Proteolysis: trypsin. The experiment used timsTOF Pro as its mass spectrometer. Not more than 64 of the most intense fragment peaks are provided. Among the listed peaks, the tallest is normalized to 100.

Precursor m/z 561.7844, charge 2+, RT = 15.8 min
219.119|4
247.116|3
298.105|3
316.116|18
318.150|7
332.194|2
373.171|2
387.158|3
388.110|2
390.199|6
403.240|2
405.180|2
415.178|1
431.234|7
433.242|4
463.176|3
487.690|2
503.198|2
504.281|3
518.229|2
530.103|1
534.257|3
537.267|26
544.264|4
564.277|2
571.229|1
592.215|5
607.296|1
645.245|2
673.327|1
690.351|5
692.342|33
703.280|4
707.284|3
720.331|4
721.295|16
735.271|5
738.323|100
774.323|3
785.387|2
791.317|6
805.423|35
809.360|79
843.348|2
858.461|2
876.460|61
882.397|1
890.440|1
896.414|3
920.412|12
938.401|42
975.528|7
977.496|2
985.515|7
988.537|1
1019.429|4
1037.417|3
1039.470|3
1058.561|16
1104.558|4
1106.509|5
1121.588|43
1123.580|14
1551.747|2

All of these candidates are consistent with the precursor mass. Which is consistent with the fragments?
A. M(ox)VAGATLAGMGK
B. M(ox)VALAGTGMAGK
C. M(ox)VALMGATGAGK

Option C, M(ox)VALMGATGAGK.

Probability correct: 0.99
Assigned peaks: a_2 219.119, b_2 247.116, b_3 318.150, y_4 332.194, a_4 403.240, b_4 431.234, y_5 433.242, y_6 504.281, b_5-H2O 544.264, y_8 692.342, y_9 805.423, y_10-H2O 858.461, y_10 876.460, y_11 975.528